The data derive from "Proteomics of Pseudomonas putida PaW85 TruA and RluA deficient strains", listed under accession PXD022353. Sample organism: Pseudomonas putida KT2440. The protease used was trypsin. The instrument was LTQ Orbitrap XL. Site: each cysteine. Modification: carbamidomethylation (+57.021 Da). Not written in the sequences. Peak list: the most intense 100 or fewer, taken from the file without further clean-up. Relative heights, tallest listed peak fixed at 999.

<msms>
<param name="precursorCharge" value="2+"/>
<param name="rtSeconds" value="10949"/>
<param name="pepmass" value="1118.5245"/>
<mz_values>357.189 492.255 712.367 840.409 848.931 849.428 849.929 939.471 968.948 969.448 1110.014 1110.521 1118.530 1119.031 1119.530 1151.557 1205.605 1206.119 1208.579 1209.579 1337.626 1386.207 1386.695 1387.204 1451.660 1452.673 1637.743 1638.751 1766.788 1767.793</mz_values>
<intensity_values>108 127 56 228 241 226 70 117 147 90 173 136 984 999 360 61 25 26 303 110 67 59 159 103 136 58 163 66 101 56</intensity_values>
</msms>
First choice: WLGIEWNEGPDVGGPHGPYR (90%)
Chemical formula: C103H142N28O29
Monoisotopic mass: 2235.0498 Da
Precursor mass error: -6.8 ppm
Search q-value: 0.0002
From protein: Glutamate--tRNA ligase (gltX, Q88LF6)
Location: 64-83
Stretches of unproven order: W1-L2, P10-D11, G13-H16, G17-R20
Peak labels:
* 357.19 = b3+
* 492.26 = y4+
* 840.41 = y8+
* 939.47 = y9+
* 968.95 = y18++
* 969.45 = y18++ isotope
* 1110.01 = p-NH3++
* 1110.52 = p-NH3++ isotope
* 1118.53 = p++
* 1119.03 = p++ isotope
* 1119.53 = p++ 2nd isotope
* 1151.56 = y11+
* 1208.58 = y12+
* 1209.58 = y12+ isotope
* 1337.63 = y13+
* 1451.66 = y14+
* 1452.67 = y14+ isotope
* 1637.74 = y15+
* 1638.75 = y15+ isotope
* 1766.79 = y16+
* 1767.79 = y16+ isotope